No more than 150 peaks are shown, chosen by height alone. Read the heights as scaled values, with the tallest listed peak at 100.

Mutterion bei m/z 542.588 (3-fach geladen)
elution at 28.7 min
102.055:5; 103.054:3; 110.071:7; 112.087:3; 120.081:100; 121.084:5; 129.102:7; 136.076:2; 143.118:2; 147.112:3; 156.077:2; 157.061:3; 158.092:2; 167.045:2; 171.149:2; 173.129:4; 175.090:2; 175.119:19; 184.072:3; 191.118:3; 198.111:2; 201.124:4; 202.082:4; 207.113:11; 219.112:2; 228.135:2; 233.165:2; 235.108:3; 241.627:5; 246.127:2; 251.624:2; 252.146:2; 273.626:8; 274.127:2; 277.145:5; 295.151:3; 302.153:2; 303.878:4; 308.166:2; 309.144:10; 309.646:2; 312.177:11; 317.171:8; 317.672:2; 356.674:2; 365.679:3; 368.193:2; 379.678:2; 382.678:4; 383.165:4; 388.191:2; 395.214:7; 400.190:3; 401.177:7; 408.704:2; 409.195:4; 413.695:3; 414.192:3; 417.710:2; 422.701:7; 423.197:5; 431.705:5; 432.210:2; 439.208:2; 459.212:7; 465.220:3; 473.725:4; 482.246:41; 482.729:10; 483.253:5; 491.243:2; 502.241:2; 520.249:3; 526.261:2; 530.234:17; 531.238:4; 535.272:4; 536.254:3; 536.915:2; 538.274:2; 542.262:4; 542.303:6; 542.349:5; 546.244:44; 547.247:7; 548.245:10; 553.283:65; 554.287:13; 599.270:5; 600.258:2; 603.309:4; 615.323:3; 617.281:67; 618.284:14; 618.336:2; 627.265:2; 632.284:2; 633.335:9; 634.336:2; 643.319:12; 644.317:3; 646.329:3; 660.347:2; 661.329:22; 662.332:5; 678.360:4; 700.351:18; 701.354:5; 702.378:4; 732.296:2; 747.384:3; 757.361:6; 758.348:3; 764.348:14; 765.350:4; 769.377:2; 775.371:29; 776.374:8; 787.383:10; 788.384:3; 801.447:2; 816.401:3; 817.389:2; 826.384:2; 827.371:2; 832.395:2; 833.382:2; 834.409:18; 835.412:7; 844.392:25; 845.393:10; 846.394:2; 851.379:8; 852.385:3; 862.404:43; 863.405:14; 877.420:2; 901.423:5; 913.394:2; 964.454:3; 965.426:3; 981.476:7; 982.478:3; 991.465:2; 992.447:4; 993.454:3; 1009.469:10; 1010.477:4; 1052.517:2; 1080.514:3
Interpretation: EDRFLNSFASM[Oxidation]HR
How sure: very strong
Next best: none
Modified residues: oxidation on M11 | Formula: C69H104N22O22S | Calculated mass: 1624.7416 Da | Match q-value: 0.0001 | Protein: NADH dehydrogenase [ubiquinone] 1 alpha subcomplex subunit 9, mitochondrial (NDUFA9, Q16795) | Position in protein: 210-222 | Species: Homo sapiens | Residues whose order the peaks leave open: E1-R3
Fragment assignments:
175.119	y1
312.177	y2
459.212	y3
546.244	y4
273.626	y4++
617.281	y5
309.144	y5++
764.348	y6
382.678	y6++
851.379	y7
965.426	y8
409.195	y10+++
401.177	b3
548.245	b4
661.329	b5
775.371	b6
388.191	b6++
862.404	b7
431.705	b7++
1009.469	b8
1080.514	b9
158.092	y1-NH3
295.151	y2-NH3
395.214	y3-CH4SO
482.246	y4-CH4SO
241.627	y4-CH4SO++
553.283	y5-CH4SO
599.270	y5-H2O
600.258	y5-NH3
277.145	y5-CH4SO++
700.351	y6-CH4SO
787.383	y7-CH4SO
901.423	y8-CH4SO
383.165	b3-H2O
530.234	b4-H2O
643.319	b5-H2O
757.361	b6-H2O
758.348	b6-NH3
379.678	b6-NH3++
844.392	b7-H2O
422.701	b7-H2O++
991.465	b8-H2O
992.447	b8-NH3
102.055	a1
520.249	a4
633.335	a5
834.409	a7
981.476	a8
1052.517	a9
536.915	precursor-NH3+++
184.072	int NS-H2O
191.118	int FA-CO
202.082	int NS
207.113	int SF-CO
219.112	int FA
228.135	int LN
235.108	int SF
110.071	imm. H
112.087	imm. R-NH3
120.081	imm. F
121.084	imm. F isotope
274.127	y4++ isotope
309.646	y5++ isotope
432.210	b7++ isotope
483.253	y4-CH4SO isotope
531.238	b4-H2O isotope
547.247	y4 isotope
554.287	y5-CH4SO isotope
618.284	y5 isotope
634.336	a5 isotope
644.317	b5-H2O isotope
662.332	b5 isotope
701.354	y6-CH4SO isotope
765.350	y6 isotope
776.374	b6 isotope
788.384	y7-CH4SO isotope
835.412	a7 isotope
845.393	b7-H2O isotope
846.394	b7-H2O 2nd isotope
852.385	y7 isotope
863.405	b7 isotope
982.478	a8 isotope
993.454	b8-NH3 isotope
1010.477	b8 isotope

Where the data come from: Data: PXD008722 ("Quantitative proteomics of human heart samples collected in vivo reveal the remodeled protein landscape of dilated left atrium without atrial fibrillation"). The biological source of the sample is Homo sapiens. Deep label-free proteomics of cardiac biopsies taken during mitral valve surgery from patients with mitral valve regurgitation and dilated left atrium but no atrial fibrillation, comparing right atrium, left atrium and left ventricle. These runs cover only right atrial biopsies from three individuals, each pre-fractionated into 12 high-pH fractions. Sample conditions: material: right atrium biopsy; clinical group: mitral valve regurgitation; fraction: 12. Digest: trypsin. Instrument: Q Exactive (fragmentation by HCD).